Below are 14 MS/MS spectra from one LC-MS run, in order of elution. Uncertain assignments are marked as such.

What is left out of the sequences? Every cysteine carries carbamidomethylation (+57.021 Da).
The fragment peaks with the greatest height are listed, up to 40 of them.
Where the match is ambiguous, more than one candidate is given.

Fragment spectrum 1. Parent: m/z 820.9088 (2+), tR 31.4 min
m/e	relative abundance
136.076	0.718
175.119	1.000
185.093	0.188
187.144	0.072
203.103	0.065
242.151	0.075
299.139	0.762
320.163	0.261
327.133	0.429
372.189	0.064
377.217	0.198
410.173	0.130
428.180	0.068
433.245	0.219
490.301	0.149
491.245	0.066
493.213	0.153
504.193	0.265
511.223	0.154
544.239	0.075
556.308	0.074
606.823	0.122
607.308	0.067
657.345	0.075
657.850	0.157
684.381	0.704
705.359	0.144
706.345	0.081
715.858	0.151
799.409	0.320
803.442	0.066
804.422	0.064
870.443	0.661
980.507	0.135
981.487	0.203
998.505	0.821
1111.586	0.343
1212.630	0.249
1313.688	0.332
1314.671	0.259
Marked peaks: 136.076 immonium Y, 175.119 y(1)+, 185.093 int. TT-H2O, 203.103 int. TT, 242.151 int. LQ, 299.139 a(2)+, 327.133 b(2)+, 377.217 y(3)+, 410.173 b(3)-H2O+, 428.180 b(3)+, 490.301 y(4)+, 491.245 y(9)-NH3++, 511.223 b(4)-H2O+, 606.823 y(11)++, 657.345 y(12)++, 657.850 y(12)++ M+1, 684.381 y(6)+, 799.409 y(7)+, 870.443 y(8)+, 980.507 y(9)-H2O+, 981.487 y(9)-NH3+, 998.505 y(9)+, 1111.586 y(10)+, 1212.630 y(11)+, 1313.688 y(12)+
Top candidate: YYTTLQADGHLTTR via the M+1 peak
Match probability: 99%
Modified residues: none | Formula: C72H110N20O24 | Calculated mass: 1638.8002 Da | Protein's organism: Frankia alni | Order taken from the database: G9-H10

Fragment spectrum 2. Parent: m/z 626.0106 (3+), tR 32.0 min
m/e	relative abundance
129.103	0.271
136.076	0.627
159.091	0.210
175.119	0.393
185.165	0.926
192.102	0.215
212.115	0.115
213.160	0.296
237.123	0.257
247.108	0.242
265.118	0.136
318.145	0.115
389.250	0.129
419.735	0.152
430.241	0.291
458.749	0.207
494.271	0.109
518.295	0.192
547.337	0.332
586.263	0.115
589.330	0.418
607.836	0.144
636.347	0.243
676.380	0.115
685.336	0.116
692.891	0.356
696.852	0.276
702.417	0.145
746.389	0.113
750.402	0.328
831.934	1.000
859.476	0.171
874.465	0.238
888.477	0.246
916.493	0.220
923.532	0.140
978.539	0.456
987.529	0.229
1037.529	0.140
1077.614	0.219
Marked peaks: 136.076 immonium Y, 175.119 y(1)+, 185.165 a(2)+, 213.160 b(2)+, 547.337 y(4)+, 607.836 y(10)++, 636.347 y(11)++, 676.380 y(5)+, 692.891 y(12)++, 750.402 y(13)++, 831.934 y(14)++, 888.477 y(15)++, 978.539 y(8)+, 1077.614 y(9)+
Top candidate: VLYDLGHVSSKEPFKR via the M+1 peak
Match probability: 99%
Modified residues: none | Formula: C86H135N23O24 | Calculated mass: 1874.0050 Da | Protein's organism: Frankia alni | Order taken from the database: S9-K11, P13-K15

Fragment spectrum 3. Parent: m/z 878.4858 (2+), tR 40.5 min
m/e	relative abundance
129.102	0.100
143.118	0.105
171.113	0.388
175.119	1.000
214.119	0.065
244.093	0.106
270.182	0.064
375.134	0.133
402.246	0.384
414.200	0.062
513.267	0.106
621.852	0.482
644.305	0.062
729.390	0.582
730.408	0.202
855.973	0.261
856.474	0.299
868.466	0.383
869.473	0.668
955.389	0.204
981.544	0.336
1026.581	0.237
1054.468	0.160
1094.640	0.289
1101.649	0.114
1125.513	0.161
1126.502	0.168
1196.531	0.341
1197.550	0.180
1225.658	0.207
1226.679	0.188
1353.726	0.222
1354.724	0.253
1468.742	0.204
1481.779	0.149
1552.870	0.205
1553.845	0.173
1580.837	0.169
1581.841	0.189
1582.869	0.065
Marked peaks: 143.118 a(2)+, 171.113 b(2)+, 175.119 y(1)+, 214.119 int. VN, 244.093 int. NE, 270.182 b(3)+, 375.134 int. NEM, 402.246 y(3)+, 414.200 int. AVNE, 513.267 b(5)+, 621.852 y(10)++, 644.305 b(6)+, 729.390 y(6)+, 868.466 y(7)-NH3+, 869.473 p-NH3++, 981.544 y(8)-NH3+, 1026.581 b(9)+, 1094.640 y(9)-NH3+, 1353.726 b(12)+, 1354.724 y(11)-NH3+, 1481.779 b(13)+, 1580.837 b(14)+, 1581.841 b(14)+ M+1
Top candidate: VAVNEMLIRPTEQVR via the M+1 peak
Match probability: 99%
Modified residues: none | Formula: C75H131N23O23S | Calculated mass: 1753.9509 Da | Protein's organism: Frankia alni | Order taken from the database: V1-A2, N4-E5, L7-R9, P10-E12

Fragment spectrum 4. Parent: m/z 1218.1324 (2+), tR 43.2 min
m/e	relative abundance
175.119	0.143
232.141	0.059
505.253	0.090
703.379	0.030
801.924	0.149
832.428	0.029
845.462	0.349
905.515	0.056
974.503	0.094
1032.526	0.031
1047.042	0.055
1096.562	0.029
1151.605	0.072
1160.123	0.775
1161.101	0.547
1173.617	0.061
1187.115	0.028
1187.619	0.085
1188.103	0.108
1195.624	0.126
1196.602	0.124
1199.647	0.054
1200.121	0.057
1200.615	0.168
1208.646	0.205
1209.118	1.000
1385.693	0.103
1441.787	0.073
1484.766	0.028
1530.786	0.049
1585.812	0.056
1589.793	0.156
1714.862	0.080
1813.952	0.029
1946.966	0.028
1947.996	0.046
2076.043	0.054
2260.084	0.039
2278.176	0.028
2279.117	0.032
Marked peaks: 175.119 y(1)+, 232.141 y(2)+, 703.379 b(6)+, 801.924 y(14)++, 832.428 b(7)+, 845.462 y(7)+, 974.503 y(8)+, 1032.526 b(9)+, 1151.605 y(20)-NH3++, 1160.123 y(20)++, 1209.118 p-NH3++, 1385.693 y(12)-NH3+, 1484.766 y(13)-NH3+, 1585.812 y(14)-NH3+, 1589.793 b(14)+, 1714.862 y(15)-NH3+, 1813.952 y(16)-NH3+, 1946.966 b(17)+
Top candidate: DKVNFVETVSANREPFIQQGR via the M+1 peak
Match probability: 90%
Modified residues: none | Formula: C106H168N32O34 | Calculated mass: 2433.2401 Da | Protein's organism: Frankia alni | Order taken from the database: K2-V6, T8-V9, S10-R13, P15-I17

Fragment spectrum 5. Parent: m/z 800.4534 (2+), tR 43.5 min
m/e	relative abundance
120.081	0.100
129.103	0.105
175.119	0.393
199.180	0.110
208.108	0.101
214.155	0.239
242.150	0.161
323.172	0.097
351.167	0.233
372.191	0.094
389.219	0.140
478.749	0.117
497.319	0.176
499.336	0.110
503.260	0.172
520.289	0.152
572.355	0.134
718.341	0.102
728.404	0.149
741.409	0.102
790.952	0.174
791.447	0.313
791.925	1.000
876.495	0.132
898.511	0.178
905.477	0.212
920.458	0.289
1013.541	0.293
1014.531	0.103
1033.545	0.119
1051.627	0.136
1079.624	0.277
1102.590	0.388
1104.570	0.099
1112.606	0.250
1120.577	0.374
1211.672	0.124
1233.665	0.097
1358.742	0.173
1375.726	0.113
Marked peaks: 120.081 immonium F, 175.119 y(1)+, 214.155 a(2)+, 242.150 b(2)+, 372.191 b(3)-NH3+, 389.219 b(3)+, 499.336 y(4)+, 728.404 y(7)+, 791.447 p-H2O++, 898.511 y(9)+, 1013.541 y(10)+, 1112.606 y(11)+, 1211.672 y(12)+, 1358.742 y(13)+
Top candidate: QIFVVDVAGGDKVPR
Match probability: 80%

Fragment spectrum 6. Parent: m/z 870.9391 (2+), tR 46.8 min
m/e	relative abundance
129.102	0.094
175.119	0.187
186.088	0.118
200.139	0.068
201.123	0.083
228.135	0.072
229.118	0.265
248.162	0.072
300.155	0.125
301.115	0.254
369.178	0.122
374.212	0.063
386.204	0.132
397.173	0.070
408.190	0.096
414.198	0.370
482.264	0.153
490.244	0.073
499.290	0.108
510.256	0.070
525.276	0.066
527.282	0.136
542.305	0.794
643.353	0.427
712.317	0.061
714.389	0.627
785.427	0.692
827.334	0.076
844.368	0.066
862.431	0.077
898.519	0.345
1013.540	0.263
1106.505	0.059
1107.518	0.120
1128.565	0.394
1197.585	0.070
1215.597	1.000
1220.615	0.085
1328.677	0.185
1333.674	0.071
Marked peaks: 129.102 y(1)-H2O+, 248.162 y(2)+, 408.190 y(3)+, 490.244 b(4)+, 1106.505 b(10)+, 1107.518 b(10)+ M+1
Top candidate: RFADTDTGLELLCTK via the M+1 peak
Match probability: 70%

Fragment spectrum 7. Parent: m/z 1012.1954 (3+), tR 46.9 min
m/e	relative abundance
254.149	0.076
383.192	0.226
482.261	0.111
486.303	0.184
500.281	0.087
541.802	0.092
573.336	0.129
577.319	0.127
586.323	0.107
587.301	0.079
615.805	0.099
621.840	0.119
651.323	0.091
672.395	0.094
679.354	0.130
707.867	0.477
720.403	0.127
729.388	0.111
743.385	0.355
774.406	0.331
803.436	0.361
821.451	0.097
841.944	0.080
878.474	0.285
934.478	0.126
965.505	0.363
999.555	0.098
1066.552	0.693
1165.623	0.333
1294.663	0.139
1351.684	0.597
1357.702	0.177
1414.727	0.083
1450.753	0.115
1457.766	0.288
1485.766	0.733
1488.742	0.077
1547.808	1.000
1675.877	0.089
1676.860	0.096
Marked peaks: 254.149 int. PVG, 383.192 int. PVGE, 482.261 int. PVGEV, 486.303 y(4)+, 500.281 b(9)++, 541.802 b(10)-H2O++, 573.336 y(5)+, 577.319 b(11)-H2O++, 586.323 b(11)++, 621.840 b(12)++, 672.395 b(6)+, 679.354 b(13)++, 707.867 b(14)++, 720.403 y(6)+, 743.385 b(15)++, 774.406 y(15)++, 803.436 b(7)+, 821.451 y(7)+, 878.474 y(8)+, 934.478 b(19)++, 965.505 y(9)+, 999.555 b(9)+, 1066.552 y(10)+, 1165.623 y(11)+, 1294.663 y(12)+, 1351.684 y(13)+, 1357.702 b(13)+, 1414.727 b(14)+, 1450.753 y(14)+, 1457.766 a(15)+, 1485.766 b(15)+, 1547.808 y(15)+, 1675.877 y(17)+
Top candidate: AIPRPHMPVTAADGAPVGEVTSGTFSPTLR via the M+2 peak
Match probability: 99%
Modified residues: none | Formula: C133H214N38O41S | Calculated mass: 3031.5549 Da | Protein's organism: Frankia alni | Order taken from the database: A1-H6, P8-V9, T10-A11, P27-R30

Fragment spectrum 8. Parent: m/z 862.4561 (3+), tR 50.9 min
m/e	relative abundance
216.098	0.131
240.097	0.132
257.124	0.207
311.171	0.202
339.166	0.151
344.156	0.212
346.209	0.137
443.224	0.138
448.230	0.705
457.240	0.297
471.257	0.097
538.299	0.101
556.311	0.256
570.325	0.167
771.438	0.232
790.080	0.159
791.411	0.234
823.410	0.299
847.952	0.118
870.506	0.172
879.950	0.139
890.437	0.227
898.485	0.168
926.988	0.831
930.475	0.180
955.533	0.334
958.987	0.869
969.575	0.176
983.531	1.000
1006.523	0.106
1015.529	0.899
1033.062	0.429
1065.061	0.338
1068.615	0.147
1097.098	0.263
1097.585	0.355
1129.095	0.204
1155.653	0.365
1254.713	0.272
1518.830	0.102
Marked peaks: 216.098 int. SQ, 257.124 int. QQ, 311.171 b(3)-H2O+, 344.156 int. SQQ, 443.224 int. SQQV, 448.230 y(3)+, 457.240 b(4)+, 538.299 b(5)-H2O+, 556.311 b(5)+, 791.411 y(15)-CH4SO++, 823.410 y(15)++, 847.952 y(16)-CH4SO++, 879.950 y(16)++, 926.988 y(18)-CH4SO++, 930.475 y(17)++, 958.987 y(18)++, 983.531 y(19)-CH4SO++, 1006.523 y(19)-H2O++, 1015.529 y(19)++, 1033.062 y(20)-CH4SO++, 1065.061 y(20)++, 1097.098 y(21)-CH4SO++, 1129.095 y(21)++
Top candidate: LSQQVLGTLGTVARPSGM[Oxidation]PIDAW[Oxidation]R
Match probability: 40%

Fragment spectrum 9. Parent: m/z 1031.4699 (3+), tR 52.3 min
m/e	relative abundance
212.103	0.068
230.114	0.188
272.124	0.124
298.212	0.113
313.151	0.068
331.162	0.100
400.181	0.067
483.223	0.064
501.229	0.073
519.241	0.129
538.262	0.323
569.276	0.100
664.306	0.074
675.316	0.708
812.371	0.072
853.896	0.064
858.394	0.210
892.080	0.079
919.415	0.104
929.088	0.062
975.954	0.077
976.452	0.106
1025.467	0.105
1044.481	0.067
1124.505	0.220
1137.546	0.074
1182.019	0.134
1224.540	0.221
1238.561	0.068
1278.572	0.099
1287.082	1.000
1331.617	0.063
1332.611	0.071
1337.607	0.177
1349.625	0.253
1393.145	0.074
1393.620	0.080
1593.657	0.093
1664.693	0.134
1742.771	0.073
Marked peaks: 212.103 int. TQ-H2O, 230.114 int. TQ, 272.124 b(3)-H2O+, 313.151 int. TTQ-H2O, 331.162 int. TTQ, 400.181 b(4)-H2O+, 501.229 b(5)-H2O+, 519.241 b(5)+, 538.262 y(4)+, 569.276 y(9)++, 675.316 y(11)++, 853.896 y(14)++, 919.415 y(15)++, 975.954 y(16)++, 976.452 y(16)++ M+1, 1025.467 p-NH3+++, 1044.481 y(17)++, 1124.505 y(18)++, 1137.546 y(9)+, 1182.019 y(19)++, 1238.561 y(20)++, 1278.572 y(21)-NH3++, 1287.082 y(21)++, 1331.617 y(11)-H2O+, 1332.611 y(11)-NH3+, 1337.607 y(22)++, 1349.625 y(11)+, 1742.771 b(15)+
Top candidate: STTQTPLDCHLMIEDPDRWAADYAER via the M+1 peak
Match probability: 90%
Modified residues: only the fixed ones | Formula: C131H199N37O46S2 | Calculated mass: 3090.3811 Da | Protein's organism: Frankia alni | Order taken from the database: S1-Q4, I13-D15, P16-D17, R18-D22, Y23-R26

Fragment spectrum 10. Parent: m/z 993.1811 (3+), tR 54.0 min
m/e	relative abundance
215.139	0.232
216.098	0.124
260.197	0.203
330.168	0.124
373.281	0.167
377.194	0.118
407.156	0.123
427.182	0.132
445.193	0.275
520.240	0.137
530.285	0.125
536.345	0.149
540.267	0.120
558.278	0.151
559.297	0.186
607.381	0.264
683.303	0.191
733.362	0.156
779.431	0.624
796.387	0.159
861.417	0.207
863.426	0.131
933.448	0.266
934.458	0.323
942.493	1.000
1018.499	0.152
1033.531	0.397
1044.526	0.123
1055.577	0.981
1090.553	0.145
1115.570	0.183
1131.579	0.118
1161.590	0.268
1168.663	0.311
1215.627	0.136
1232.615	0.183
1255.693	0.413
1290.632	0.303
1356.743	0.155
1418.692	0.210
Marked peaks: 215.139 b(2)+, 216.098 int. QS, 260.197 y(2)+, 330.168 b(3)+, 373.281 y(3)+, 377.194 int. PAHA, 407.156 int. YGDA, 427.182 b(4)-H2O+, 445.193 b(4)+, 530.285 a(5)+, 536.345 y(4)+, 540.267 b(5)-H2O+, 558.278 b(5)+, 607.381 y(5)+, 779.431 y(7)+, 863.426 b(8)+, 934.458 b(9)+, 942.493 y(8)+, 1033.531 b(10)+, 1055.577 y(9)+, 1090.553 b(11)+, 1161.590 b(12)+, 1168.663 y(10)+, 1255.693 y(11)+, 1290.632 b(13)+, 1356.743 y(12)+, 1418.692 b(14)+
Top candidate: TLDDLPAHAVGAEQSNTSIIYGDAYILK via the M+2 peak
Match probability: 85%
Modified residues: none | Formula: C132H207N33O45 | Calculated mass: 2974.4924 Da | Protein's organism: Frankia alni | Order taken from the database: T1-L2, P6-H8, S15-N16, G22-D23, L27-K28

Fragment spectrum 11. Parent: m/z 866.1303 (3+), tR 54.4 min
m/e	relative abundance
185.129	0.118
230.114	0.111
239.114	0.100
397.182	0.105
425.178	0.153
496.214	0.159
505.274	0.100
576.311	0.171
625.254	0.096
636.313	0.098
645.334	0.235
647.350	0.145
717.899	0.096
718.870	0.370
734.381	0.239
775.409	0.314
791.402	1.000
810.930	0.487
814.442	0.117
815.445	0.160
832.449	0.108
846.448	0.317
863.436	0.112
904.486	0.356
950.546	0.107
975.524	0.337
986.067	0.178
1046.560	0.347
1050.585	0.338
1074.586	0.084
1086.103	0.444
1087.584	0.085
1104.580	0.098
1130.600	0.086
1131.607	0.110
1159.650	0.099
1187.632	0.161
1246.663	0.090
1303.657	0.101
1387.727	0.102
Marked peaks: 185.129 int. LA, 230.114 int. SAA, 239.114 int. TH, 397.182 a(4)+, 425.178 b(4)+, 496.214 b(5)+, 505.274 y(5)+, 576.311 y(6)+, 625.254 b(6)+, 645.334 b(13)++, 647.350 y(7)+, 718.870 b(14)++, 734.381 y(8)+, 775.409 b(15)++, 791.402 y(9)+, 810.930 b(16)++, 846.448 b(17)++, 904.486 y(10)+, 950.546 y(20)++, 975.524 y(11)+, 986.067 y(21)++, 1046.560 y(12)+, 1050.585 y(22)++, 1086.103 y(23)++, 1159.650 y(13)+
Top candidate: ADTHAEAAARPVVFLAALGSAAASTAR via the M+1 peak
Match probability: 99%
Modified residues: none | Formula: C112H183N35O36 | Calculated mass: 2594.3565 Da | Protein's organism: Frankia alni | Order taken from the database: A1-H4, A8-V13, A23-R27

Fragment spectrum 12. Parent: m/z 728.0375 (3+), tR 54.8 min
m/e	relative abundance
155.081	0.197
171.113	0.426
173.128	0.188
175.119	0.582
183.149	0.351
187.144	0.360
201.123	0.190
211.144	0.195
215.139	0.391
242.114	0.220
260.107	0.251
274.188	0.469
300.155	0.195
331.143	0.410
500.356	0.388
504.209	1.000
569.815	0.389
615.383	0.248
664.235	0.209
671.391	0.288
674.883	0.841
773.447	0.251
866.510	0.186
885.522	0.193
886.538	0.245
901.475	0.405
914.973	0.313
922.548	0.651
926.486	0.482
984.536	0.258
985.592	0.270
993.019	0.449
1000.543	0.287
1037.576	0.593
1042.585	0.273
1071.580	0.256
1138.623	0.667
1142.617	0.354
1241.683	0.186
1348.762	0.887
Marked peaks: 155.081 int. PG, 171.113 b(2)+, 175.119 y(1)+, 183.149 int. PI-CO, 187.144 int. IT-CO, 211.144 int. PI, 215.139 int. IT, 242.114 int. PGS, 260.107 int. VC, 331.143 b(3)+, 500.356 y(4)+, 504.209 int. PGSFD, 569.815 y(10)++, 615.383 y(5)+, 674.883 y(12)++, 922.548 y(8)+, 926.486 y(17)++, 1037.576 y(9)+, 1138.623 y(10)+, 1348.762 y(12)+
Top candidate: AVCPGSFDPITN[Deamidated]GHLDIVIR
Match probability: 90%
Modified residues: deamidation on N12 | Formula: C96H152N26O30S | Calculated mass: 2181.0888 Da | Protein's organism: Frankia alni | Order taken from the database: A1-V2, P4-D8, P9-I10, G13-L15, I17-I19

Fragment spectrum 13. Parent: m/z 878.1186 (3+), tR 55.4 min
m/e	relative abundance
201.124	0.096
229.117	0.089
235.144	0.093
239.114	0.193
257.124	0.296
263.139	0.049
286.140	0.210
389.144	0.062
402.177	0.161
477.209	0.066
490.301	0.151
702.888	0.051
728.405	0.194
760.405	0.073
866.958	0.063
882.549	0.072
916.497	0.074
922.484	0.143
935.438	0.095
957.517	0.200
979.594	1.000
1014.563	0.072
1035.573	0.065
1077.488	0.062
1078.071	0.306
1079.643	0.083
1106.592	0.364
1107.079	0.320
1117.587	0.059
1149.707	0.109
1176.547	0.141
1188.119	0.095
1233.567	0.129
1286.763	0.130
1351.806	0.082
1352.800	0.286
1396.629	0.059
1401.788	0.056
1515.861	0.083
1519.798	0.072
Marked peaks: 201.124 int. VE-CO, 229.117 int. VE, 239.114 b(3)-H2O+, 257.124 b(3)+, 286.140 int. SPT, 402.177 b(4)-H2O+, 477.209 b(5)+, 490.301 y(9)++, 882.549 y(8)+, 957.517 y(18)++, 979.594 y(9)+, 1078.071 y(21)++, 1106.592 y(22)++, 1149.707 y(11)+, 1188.119 y(23)++, 1286.763 y(12)+, 1401.788 y(13)+
Top candidate: GAQYGPGSPTAGWDHAVPPVELVLGR via the M+1 peak
Match probability: 90%
Modified residues: none | Formula: C119H179N33O35 | Calculated mass: 2630.3241 Da | Protein's organism: Frankia alni | Order taken from the database: G1-Q3, P6-S8, P9-W13, A16-V17, P19-R26

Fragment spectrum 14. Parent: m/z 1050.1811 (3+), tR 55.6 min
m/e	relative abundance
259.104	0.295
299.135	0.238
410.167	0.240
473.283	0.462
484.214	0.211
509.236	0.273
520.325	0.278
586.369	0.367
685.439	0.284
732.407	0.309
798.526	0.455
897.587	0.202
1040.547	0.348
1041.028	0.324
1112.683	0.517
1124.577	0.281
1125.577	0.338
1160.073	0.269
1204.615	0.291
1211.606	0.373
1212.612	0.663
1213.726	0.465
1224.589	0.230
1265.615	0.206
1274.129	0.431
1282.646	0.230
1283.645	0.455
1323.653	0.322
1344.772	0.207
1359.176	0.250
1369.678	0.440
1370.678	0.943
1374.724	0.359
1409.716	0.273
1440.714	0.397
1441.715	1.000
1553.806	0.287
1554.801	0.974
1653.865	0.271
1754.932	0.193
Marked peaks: 259.104 b(3)+, 473.283 y(5)+, 484.214 b(6)-H2O+, 586.369 y(6)+, 685.439 y(7)+, 798.526 y(8)+, 897.587 y(9)+, 1112.683 y(12)+, 1160.073 y(23)++, 1213.726 y(13)+, 1224.589 y(24)++, 1265.615 y(25)-NH3++, 1274.129 y(25)++, 1323.653 y(26)++, 1344.772 y(14)+, 1359.176 y(27)++, 1409.716 y(28)++
Top candidate: NSGATAVVEGVGDHGCEYMTGGTVLVLGAIGR via the M+1 peak
Match probability: 90%
Modified residues: only the fixed ones | Formula: C132H215N39O46S2 | Calculated mass: 3146.5125 Da | Protein's organism: Frankia alni | Order taken from the database: N1-G3, G10-Y18, G21-T23, G28-R32

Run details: Organism of origin: Frankia alni ACN14a. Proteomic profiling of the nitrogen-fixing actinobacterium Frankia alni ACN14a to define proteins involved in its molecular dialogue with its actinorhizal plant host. The sample: strain: ACN14a. Enzymatic digestion was performed using trypsin. Tandem mass spectra were obtained on Q Exactive.